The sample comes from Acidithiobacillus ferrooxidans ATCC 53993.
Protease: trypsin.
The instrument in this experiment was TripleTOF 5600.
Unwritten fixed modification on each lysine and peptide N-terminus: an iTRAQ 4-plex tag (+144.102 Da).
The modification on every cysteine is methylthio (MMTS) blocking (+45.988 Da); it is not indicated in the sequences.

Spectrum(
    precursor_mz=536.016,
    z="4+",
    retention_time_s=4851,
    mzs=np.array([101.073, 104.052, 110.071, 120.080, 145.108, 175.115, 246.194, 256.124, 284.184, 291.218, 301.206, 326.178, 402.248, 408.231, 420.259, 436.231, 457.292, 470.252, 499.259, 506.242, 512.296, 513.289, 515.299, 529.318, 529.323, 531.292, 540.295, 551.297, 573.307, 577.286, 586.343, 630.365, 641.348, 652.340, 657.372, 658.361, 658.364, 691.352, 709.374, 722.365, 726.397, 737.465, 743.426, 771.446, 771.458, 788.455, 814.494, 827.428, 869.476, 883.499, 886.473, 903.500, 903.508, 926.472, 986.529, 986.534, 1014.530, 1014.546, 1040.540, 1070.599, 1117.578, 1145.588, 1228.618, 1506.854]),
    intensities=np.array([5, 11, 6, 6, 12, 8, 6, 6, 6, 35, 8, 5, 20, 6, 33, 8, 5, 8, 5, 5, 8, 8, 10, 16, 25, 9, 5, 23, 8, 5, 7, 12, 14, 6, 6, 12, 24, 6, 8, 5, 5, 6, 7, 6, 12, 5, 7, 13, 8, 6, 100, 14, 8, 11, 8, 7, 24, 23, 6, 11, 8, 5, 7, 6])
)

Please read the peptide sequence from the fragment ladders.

A neutral mass of 2140.035 Da follows from the precursor at m/z 536.016 with charge 4+.

Take water plus a proton (19.018) as the start and read the y series from the C-terminus:
y1 291.218: +272.200 = K(+144.10)
y2 420.259: +129.041 = E
y3 551.297: +131.038 = M
y4 652.340: +101.043 = T
y5 709.374: +57.034 = G
Interval from the last y ion to the full peptide (MH+): 1431.67 = a gap, left open

The b ladder begins at 1.007 (a proton) and is read from the N-terminus:
b1 301.206: +300.199 = R with the terminal +144.10
b3 529.323: +228.117 = possibly D + L/I, or E + V (order not shown)
b4 658.364: +129.041 = E
b5 771.446: +113.082 = L/I
b6 886.473: +115.027 = D
b7 1014.530: +128.057 = Q
b8 1145.588: +131.058 = M

Joining the ladders at b 1145.588 and y 709.374: 287.09 = a gap, left open

Partial sequence: R[gap 228.117]ELDQM[gap 287.09]GTMEK. Read L as L or I.

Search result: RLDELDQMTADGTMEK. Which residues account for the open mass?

LD weighs 228.111, for the gap of 228.117.
TAD weighs 287.112, for the gap of 287.09.
Its calculated mass is 2140.038 Da, and the precursor gives 2140.035.

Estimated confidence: 99%
Peak labels:
mz,ion
104.052,M immonium
145.108,whole tag
291.218,y1
301.206,b1
402.248,y2-H2O
420.259,y2
499.259,b7-NH3^2
512.296,b3-NH3
529.323,b3
551.297,y3
630.365,a4
641.348,b4-NH3
652.340,y4
658.364,b4
691.352,y5-H2O
709.374,y5
771.446,b5
886.473,b6
986.534,a7
1014.530,b7
1117.578,a8
1145.588,b8
1228.618,b9-H2O